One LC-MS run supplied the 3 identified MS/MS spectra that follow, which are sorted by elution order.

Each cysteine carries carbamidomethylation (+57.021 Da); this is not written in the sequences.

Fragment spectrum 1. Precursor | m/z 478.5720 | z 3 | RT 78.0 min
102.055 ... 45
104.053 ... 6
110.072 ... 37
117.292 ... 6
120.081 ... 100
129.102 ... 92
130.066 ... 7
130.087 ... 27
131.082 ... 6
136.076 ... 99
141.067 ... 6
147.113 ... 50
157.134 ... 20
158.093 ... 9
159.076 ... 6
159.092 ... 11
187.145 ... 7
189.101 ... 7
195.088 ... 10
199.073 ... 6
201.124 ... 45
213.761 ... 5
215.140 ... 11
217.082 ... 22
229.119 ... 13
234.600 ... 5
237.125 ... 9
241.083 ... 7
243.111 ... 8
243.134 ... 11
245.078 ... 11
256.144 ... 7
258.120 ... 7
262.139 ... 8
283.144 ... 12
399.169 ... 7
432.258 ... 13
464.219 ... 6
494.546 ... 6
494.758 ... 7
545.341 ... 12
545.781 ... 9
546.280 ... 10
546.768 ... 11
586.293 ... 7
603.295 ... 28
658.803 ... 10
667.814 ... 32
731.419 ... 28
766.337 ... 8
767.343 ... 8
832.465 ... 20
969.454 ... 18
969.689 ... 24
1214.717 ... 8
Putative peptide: VEDEETWIREK (90%)
Backbone bonds with an ion: 8 of 10
Interpreted peaks:
102.055 ... 45 = imm(E)
104.053 ... 6 = ?
110.072 ... 37 = ?
117.292 ... 6 = ?
120.081 ... 100 = ?
129.102 ... 92 = y1-H2O
130.066 ... 7 = y2-NH3++
130.087 ... 27 = y1-NH3
131.082 ... 6 = ?
136.076 ... 99 = ?
141.067 ... 6 = ?
147.113 ... 50 = y1
157.134 ... 20 = ?
158.093 ... 9 = ?
159.076 ... 6 = ?
159.092 ... 11 = imm(W)
187.145 ... 7 = ?
189.101 ... 7 = ?
195.088 ... 10 = ?
199.073 ... 6 = ?
201.124 ... 45 = a2
213.761 ... 5 = ?
215.140 ... 11 = ?
217.082 ... 22 = ?
229.119 ... 13 = b2
234.600 ... 5 = ?
237.125 ... 9 = ?
241.083 ... 7 = ?
243.111 ... 8 = ?
243.134 ... 11 = ?
245.078 ... 11 = ?
256.144 ... 7 = ?
258.120 ... 7 = ?
262.139 ... 8 = ?
283.144 ... 12 = ?
399.169 ... 7 = ?
432.258 ... 13 = y3
464.219 ... 6 = ?
494.546 ... 6 = ?
494.758 ... 7 = ?
545.341 ... 12 = y4
545.781 ... 9 = y8++
546.280 ... 10 = y8++ M+1
546.768 ... 11 = ?
586.293 ... 7 = ?
603.295 ... 28 = y9++
658.803 ... 10 = ?
667.814 ... 32 = y10++
731.419 ... 28 = y5
766.337 ... 8 = ?
767.343 ... 8 = ?
832.465 ... 20 = y6
969.454 ... 18 = ?
969.689 ... 24 = ?
1214.717 ... 8 = ?

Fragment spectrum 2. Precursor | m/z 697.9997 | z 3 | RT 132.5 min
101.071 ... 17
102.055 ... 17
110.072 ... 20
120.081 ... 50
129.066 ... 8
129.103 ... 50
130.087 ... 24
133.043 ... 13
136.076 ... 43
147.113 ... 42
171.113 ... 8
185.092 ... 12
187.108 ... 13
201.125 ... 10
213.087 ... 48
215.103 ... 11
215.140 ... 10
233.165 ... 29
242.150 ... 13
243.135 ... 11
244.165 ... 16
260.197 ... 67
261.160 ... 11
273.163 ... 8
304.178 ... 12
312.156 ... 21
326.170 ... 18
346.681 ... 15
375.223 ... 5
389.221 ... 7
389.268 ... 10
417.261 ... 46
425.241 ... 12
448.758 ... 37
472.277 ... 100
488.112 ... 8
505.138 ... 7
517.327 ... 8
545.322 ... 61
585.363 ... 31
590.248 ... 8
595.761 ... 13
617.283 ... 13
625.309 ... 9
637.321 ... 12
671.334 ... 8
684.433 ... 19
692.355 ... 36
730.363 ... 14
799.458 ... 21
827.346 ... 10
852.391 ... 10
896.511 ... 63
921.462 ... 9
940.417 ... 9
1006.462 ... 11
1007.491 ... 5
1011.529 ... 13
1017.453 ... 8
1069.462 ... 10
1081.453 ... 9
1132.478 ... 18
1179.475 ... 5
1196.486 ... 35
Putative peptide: RFLQM(ox)CNDDPDVLPDLK (99%)
Backbone bonds with an ion: 14 of 16
Interpreted peaks:
101.071 ... 17 = imm(Q)
102.055 ... 17 = ?
110.072 ... 20 = ?
120.081 ... 50 = imm(F)
129.066 ... 8 = ?
129.103 ... 50 = y1-H2O
130.087 ... 24 = y1-NH3
133.043 ... 13 = imm(C(cam))
136.076 ... 43 = ?
147.113 ... 42 = y1
171.113 ... 8 = ?
185.092 ... 12 = DP-CO internal
187.108 ... 13 = DV-CO internal
201.125 ... 10 = ?
213.087 ... 48 = DP internal
215.103 ... 11 = DV internal
215.140 ... 10 = ?
233.165 ... 29 = FL-CO internal
242.150 ... 13 = LQ internal
243.135 ... 11 = ?
244.165 ... 16 = ?
260.197 ... 67 = y2
261.160 ... 11 = FL internal
273.163 ... 8 = b4++
304.178 ... 12 = b2
312.156 ... 21 = PDV internal
326.170 ... 18 = LPD internal
346.681 ... 15 = b5++
375.223 ... 5 = y3
389.221 ... 7 = FLQ internal
389.268 ... 10 = a3
417.261 ... 46 = b3
425.241 ... 12 = PDVL internal
448.758 ... 37 = y8++
472.277 ... 100 = y4
488.112 ... 8 = ?
505.138 ... 7 = CNDD internal
517.327 ... 8 = a4
545.322 ... 61 = b4
585.363 ... 31 = y5
590.248 ... 8 = ?
595.761 ... 13 = ?
617.283 ... 13 = ?
625.309 ... 9 = ?
637.321 ... 12 = PDVLPD internal
671.334 ... 8 = ?
684.433 ... 19 = y6
692.355 ... 36 = b5
730.363 ... 14 = ?
799.458 ... 21 = y7
827.346 ... 10 = ?
852.391 ... 10 = b6
896.511 ... 63 = y8
921.462 ... 9 = ?
940.417 ... 9 = ?
1006.462 ... 11 = ?
1007.491 ... 5 = ?
1011.529 ... 13 = y9
1017.453 ... 8 = b8-CH4SO
1069.462 ... 10 = ?
1081.453 ... 9 = b8
1132.478 ... 18 = b9-CH4SO
1179.475 ... 5 = ?
1196.486 ... 35 = b9

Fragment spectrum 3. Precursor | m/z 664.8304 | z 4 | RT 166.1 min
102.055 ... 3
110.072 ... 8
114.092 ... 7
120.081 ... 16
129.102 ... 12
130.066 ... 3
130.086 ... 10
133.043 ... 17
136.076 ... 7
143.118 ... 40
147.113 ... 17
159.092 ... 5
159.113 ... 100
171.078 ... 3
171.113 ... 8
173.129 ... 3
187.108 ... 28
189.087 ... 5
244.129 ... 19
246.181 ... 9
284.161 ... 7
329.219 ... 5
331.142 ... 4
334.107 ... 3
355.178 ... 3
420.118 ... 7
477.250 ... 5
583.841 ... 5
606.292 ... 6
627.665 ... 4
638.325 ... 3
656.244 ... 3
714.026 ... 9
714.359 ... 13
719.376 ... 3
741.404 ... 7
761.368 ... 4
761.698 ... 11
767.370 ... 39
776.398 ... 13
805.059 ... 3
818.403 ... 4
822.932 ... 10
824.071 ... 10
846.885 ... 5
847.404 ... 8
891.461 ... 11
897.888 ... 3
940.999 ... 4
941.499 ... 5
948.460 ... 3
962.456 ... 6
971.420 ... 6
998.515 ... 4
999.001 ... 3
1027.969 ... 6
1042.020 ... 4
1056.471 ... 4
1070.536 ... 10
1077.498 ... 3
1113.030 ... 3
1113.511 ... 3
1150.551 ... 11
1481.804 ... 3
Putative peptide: SVGICGSDVHYWEYGRIGNFIVK (99%)
Backbone bonds with an ion: 13 of 22
Interpreted peaks:
102.055 ... 3 = imm(E)
110.072 ... 8 = imm(H)
114.092 ... 7 = ?
120.081 ... 16 = imm(F)
129.102 ... 12 = y1-H2O
130.066 ... 3 = ?
130.086 ... 10 = y1-NH3
133.043 ... 17 = imm(C(cam))
136.076 ... 7 = imm(Y)
143.118 ... 40 = GI-CO internal
147.113 ... 17 = y1
159.092 ... 5 = imm(W)
159.113 ... 100 = a2
171.078 ... 3 = ?
171.113 ... 8 = GI internal
173.129 ... 3 = ?
187.108 ... 28 = b2
189.087 ... 5 = ?
244.129 ... 19 = b3
246.181 ... 9 = y2
284.161 ... 7 = ?
329.219 ... 5 = ?
331.142 ... 4 = GIC internal
334.107 ... 3 = ?
355.178 ... 3 = ?
420.118 ... 7 = CGSD internal
477.250 ... 5 = ?
583.841 ... 5 = y10++
606.292 ... 6 = ?
627.665 ... 4 = y15+++
638.325 ... 3 = ?
656.244 ... 3 = ?
714.026 ... 9 = y18+++
714.359 ... 13 = y18+++ M+1
719.376 ... 3 = ?
741.404 ... 7 = y12++
761.368 ... 4 = ?
761.698 ... 11 = ?
767.370 ... 39 = y19+++
776.398 ... 13 = ?
805.059 ... 3 = y20+++
818.403 ... 4 = ?
822.932 ... 10 = y13++
824.071 ... 10 = y21+++
846.885 ... 5 = ?
847.404 ... 8 = ?
891.461 ... 11 = y14++
897.888 ... 3 = ?
940.999 ... 4 = y15++
941.499 ... 5 = y15++ M+1
948.460 ... 3 = ?
962.456 ... 6 = ?
971.420 ... 6 = ?
998.515 ... 4 = y16++
999.001 ... 3 = ?
1027.969 ... 6 = ?
1042.020 ... 4 = y17++
1056.471 ... 4 = ?
1070.536 ... 10 = y18++
1077.498 ... 3 = ?
1113.030 ... 3 = ?
1113.511 ... 3 = ?
1150.551 ... 11 = y19++
1481.804 ... 3 = y12

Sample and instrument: The biological source of the sample is Homo sapiens. Sample details: method: Q Exactive, LC-MS/MS. Acquired with HCD fragmentation.